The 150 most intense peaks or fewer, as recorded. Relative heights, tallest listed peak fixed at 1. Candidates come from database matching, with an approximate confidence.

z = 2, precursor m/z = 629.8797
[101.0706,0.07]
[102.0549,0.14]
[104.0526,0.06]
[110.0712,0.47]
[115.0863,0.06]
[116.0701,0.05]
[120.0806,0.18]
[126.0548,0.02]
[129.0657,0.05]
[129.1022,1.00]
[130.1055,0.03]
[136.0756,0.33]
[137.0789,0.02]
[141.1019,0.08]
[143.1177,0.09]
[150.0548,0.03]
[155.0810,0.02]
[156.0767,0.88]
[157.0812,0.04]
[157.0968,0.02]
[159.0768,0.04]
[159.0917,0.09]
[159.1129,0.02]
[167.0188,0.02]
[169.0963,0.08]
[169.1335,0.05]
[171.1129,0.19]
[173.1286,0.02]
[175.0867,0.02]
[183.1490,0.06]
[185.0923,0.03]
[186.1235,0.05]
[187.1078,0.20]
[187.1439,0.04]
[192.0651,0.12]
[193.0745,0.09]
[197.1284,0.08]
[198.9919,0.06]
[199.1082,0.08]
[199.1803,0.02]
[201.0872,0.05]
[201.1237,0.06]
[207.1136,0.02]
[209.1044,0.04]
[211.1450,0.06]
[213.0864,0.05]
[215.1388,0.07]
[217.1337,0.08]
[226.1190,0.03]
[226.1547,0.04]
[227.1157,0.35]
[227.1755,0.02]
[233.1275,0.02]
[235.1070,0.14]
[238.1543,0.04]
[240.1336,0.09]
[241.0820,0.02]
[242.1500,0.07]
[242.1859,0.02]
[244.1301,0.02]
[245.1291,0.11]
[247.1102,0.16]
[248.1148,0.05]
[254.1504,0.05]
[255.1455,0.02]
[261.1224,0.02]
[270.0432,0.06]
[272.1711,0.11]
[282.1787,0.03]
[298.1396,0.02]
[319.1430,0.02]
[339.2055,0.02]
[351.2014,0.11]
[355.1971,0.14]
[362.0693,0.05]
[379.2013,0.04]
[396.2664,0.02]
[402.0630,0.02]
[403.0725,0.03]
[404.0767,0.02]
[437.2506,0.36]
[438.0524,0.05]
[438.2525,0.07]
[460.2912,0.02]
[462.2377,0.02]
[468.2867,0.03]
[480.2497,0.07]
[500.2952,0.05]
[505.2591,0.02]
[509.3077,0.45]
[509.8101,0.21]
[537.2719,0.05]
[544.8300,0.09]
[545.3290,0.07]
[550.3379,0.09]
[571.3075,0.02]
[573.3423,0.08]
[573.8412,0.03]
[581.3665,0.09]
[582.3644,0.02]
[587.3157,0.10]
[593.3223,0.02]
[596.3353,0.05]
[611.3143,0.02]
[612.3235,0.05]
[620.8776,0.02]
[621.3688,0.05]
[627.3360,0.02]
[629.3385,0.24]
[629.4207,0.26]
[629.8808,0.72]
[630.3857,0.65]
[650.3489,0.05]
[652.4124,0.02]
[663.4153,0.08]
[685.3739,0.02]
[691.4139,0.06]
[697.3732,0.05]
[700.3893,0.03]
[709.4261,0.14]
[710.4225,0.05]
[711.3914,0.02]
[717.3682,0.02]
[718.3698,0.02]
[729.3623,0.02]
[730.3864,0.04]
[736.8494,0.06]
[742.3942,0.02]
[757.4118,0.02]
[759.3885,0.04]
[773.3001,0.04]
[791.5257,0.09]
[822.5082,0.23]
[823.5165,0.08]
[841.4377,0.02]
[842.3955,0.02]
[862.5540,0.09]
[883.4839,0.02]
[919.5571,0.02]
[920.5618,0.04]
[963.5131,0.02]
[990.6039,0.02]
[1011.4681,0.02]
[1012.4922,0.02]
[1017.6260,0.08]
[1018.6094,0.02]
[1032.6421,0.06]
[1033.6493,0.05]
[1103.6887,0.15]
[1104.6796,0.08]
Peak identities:
| m/z | ion |
|---|---|
| 156.0767 | y1 |
| 629.8808 | precursor(2+) |
| 630.3857 | precursor(2+) M+1 |
| 110.0712 | H immonium |
| 509.3077 | y9(2+) |
| 437.2506 | y4 |
| 227.1157 | y2 |
| 822.5082 | b8 |
| 509.8101 | y9(2+) M+1 |
| 171.1129 | b2 |
| 1103.6887 | b11 |
| 355.1971 | int(PEK) |
| 102.0549 | E immonium |
| 709.4261 | b7 |
| 143.1177 | a2 |
| 581.3665 | int(PEKLI) |
| 544.8300 | y10(2+) |
| 550.3379 | y5 |
| 791.5257 | y7 |
| 1017.6260 | y9 |
| 823.5165 | b8 M+1 |
| 573.3423 | y11(2+) |
| 141.1019 | int(AP-CO) |
| 663.4153 | y6 |
| 169.0963 | int(AP) |
| 545.3290 | y10(2+) M+1 |
| 101.0706 | int(GA-CO) |
| 438.2525 | y4 M+1 |
| 242.1500 | b3 |
| 691.4139 | b7-H2O |
| 211.1450 | int(IP) |
| 183.1490 | int(IP-CO) |
| 1032.6421 | b10 |
| 621.3688 | precursor-NH3(2+) |
| 129.0657 | int(GA) |
| 596.3353 | b6 |
| 500.2952 | y9-H2O(2+) |
| 1033.6493 | b10 M+1 |
| 209.1044 | y2-H2O |
| 920.5618 | y8 |
| 157.0812 | y1 M+1 |
| 226.1190 | int(GAP) |
| 573.8412 | y11(2+) M+1 |
| 620.8776 | precursor-H2O(2+) |
| 298.1396 | int(APE) |
| 460.2912 | b9(2+) |
| 242.1859 | int(KL) |
| 919.5571 | b9 |
| 339.2055 | b4 |
| 582.3644 | int(PEKLI) M+1 |
| 227.1755 | int(LI) |
| 199.1803 | int(LI-CO) |
| 396.2664 | y7(2+) |
Best candidate: LGAPEKLIPIAH (99%)
Elemental formula: C59H99N15O15
Share of listed intensity explained: 53%
Precursor neutral mass: 1257.745 Da

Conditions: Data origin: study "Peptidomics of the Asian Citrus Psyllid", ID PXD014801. Species sampled: Diaphorina citri. The workflow contained no protease digestion step. The mass spectrometer used for acquisition was Orbitrap Fusion Lumos.